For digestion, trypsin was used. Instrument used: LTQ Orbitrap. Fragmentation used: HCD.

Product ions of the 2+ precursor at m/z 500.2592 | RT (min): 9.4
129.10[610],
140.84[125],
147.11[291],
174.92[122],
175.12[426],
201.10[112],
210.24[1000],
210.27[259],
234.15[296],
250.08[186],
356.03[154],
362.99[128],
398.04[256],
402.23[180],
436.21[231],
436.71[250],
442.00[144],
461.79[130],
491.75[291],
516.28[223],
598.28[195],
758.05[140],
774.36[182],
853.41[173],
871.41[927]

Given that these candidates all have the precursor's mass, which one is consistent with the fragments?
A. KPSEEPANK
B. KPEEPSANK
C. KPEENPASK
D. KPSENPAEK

Choice C (KPEENPASK).

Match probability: 99%
Peak labels:
129.10,y1-18
147.11,y1
234.15,y2
402.23,y4
436.21,y8(2+)
436.71,y8(2+) isotope
491.75,p-17(2+)
516.28,y5
598.28,b5
774.36,y7
853.41,b8
871.41,y8